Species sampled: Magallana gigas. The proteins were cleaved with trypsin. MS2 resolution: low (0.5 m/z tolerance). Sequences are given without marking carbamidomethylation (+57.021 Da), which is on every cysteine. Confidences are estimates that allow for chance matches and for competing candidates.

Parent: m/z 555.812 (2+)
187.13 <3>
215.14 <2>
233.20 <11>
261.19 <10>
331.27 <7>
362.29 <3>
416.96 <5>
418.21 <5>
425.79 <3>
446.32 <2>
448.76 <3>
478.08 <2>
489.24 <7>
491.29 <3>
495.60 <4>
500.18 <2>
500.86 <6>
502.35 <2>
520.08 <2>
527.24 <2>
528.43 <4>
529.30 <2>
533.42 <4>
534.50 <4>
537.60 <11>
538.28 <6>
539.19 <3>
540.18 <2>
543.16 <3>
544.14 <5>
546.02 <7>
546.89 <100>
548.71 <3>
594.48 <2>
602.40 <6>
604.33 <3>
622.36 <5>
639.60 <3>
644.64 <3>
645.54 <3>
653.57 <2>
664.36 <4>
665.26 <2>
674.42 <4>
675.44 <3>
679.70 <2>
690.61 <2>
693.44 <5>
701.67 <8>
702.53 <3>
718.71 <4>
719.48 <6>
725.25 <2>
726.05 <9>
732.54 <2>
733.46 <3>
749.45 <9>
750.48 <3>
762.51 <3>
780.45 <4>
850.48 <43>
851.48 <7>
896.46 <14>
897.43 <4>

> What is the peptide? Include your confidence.
* FLTFLASSPK | confident

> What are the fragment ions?
546.89 p-H2O++, 850.48 y8, 233.20 a2, 261.19 b2, 749.45 y7, 331.27 y3, 489.24 y5, 851.48 y8 iso1, 602.40 y6, 418.21 y4, 622.36 b5, 693.44 b6, 780.45 b7, 362.29 b3, 491.29 b4-H2O, 750.48 y7 iso1, 762.51 b7-H2O, 604.33 b5-H2O